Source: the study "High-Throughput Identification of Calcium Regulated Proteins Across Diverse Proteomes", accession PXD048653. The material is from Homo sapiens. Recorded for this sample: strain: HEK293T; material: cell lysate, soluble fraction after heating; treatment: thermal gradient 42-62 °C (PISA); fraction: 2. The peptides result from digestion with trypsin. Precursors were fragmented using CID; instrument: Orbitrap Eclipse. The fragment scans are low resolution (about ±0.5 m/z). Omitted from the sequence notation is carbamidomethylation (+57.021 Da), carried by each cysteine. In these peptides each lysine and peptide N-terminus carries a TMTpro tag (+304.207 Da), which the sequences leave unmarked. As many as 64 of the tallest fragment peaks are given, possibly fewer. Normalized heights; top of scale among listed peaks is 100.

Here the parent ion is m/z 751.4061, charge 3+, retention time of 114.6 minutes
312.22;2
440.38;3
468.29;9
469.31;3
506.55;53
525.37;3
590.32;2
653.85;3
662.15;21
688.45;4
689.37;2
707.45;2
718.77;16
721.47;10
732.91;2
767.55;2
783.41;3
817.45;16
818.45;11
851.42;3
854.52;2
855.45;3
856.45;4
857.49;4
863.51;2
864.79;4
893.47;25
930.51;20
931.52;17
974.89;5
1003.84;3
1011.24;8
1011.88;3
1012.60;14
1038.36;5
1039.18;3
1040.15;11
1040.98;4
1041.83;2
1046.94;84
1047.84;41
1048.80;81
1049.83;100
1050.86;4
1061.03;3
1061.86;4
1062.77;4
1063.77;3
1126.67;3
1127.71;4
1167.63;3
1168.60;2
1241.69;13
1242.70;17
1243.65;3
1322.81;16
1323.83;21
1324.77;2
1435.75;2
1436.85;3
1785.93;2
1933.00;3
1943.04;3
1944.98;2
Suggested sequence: YGYEIPVDMLCKR
Chance of being right: 99%
Chemical formula: C89[13C]14H164N20[15N]4O27S2; From protein: Proteasome subunit alpha type-6 (PSMA6, P60900); Order not shown by the fragments: P6-D8, M9-L10, C11-R13
Assigned peaks: 440.38 a1 | 468.29 b1 | 469.31 b1 M+1 | 506.55 y5 2+ | 525.37 b2 | 662.15 y8 2+ | 688.45 b3 | 689.37 b3 M+1 | 718.77 y9 2+ | 767.55 y3 | 817.45 b4 | 855.45 y11-H2O 2+ | 863.51 y4-NH3 | 864.79 y11 2+ | 893.47 y12 2+ | 930.51 b5 | 1241.69 b8 | 1322.81 y8 | 1435.75 y9